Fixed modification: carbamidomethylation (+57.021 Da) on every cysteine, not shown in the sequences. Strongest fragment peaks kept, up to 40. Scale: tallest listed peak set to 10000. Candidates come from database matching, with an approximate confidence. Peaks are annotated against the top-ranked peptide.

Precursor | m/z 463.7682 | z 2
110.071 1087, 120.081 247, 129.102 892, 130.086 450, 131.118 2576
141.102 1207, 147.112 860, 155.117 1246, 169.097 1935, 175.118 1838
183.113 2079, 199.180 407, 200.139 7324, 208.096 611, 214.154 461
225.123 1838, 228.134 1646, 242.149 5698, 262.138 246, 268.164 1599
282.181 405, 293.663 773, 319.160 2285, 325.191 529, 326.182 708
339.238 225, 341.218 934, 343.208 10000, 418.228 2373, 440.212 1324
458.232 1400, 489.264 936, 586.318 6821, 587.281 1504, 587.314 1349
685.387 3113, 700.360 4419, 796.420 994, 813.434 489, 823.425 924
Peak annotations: y1 (147.11), y2 (262.14), y3 (319.16), y4 (418.23), y5 (489.26), y6 (586.32), y6(2+) (293.66), y7 (685.39), b2 (242.15), b3 (341.22), y1-H2O (129.10), y1-NH3 (130.09), y8-NH3 (796.42), b2-NH3 (225.12), a2 (214.15), AVG internal (228.13), VPA internal (268.16), PAVGD internal (440.21)
What it could be:
- IQVPAVGDK: 99%
Formula: C41H71N11O13; Calculated monoisotopic mass: 925.5233 Da; Precursor error: -1.5 ppm

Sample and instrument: Proteins were subjected to digestion with trypsin. The instrument in this experiment was Q Exactive.